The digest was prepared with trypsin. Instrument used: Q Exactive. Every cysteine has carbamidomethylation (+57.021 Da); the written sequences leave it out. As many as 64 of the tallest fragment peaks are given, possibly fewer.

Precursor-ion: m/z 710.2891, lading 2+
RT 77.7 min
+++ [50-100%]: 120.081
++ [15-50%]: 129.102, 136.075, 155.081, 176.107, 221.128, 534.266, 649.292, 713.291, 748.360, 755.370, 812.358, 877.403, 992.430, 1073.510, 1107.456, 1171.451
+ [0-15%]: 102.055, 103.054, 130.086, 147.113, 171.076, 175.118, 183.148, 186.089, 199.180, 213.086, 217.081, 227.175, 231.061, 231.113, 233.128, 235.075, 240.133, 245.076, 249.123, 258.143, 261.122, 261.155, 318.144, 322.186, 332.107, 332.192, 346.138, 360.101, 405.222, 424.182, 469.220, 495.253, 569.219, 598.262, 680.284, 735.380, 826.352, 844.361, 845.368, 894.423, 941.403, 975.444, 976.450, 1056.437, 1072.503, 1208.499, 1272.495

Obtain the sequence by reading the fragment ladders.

The 2+ precursor ion, m/z 710.2891, has neutral mass 1418.564 Da.

Stepping through the y ions from the C-terminus, beginning from water plus a proton (19.018):
y1 175.118: +156.100 = R
y2 322.186: +147.068 = F
y3 469.220: +147.034 = M(+15.99)
y4 598.262: +129.042 = E
y5 713.291: +115.029 = D
y6 812.358: +99.067 = V
y7 941.403: +129.045 = E
y8 1056.437: +115.034 = D
y9 1171.451: +115.014 = D
y10 1272.495: +101.044 = T
Beyond the last y ion, up to the whole peptide (MH+): 147.08 = F

Assigned peptide FTDDEVDEM[+15.9949]FR, theoretical mass 1418.566 Da.

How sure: very strong, 99%
Matched peaks:
- 120.081: immonium F
- 1107.456: y9-CH4SO+
- 221.128: a2+
- 713.291: y5+
- 649.292: y5-CH4SO+
- 748.360: y6-CH4SO+
- 812.358: y6+
- 534.266: y4-CH4SO+
- 992.430: y8-CH4SO+
- 877.403: y7-CH4SO+
- 1171.451: y9+
- 249.123: b2+
- 598.262: y4+
- 1208.499: y10-CH4SO+
- 175.118: y1+
- 332.107: TDD internal
- 941.403: y7+
- 1056.437: y8+
- 231.113: b2-H2O+
- 1272.495: y10+
- 360.101: DDE internal
- 322.186: y2+
- 405.222: y3-CH4SO+
- 102.055: immonium E
- 469.220: y3+
- 346.138: b3-H2O+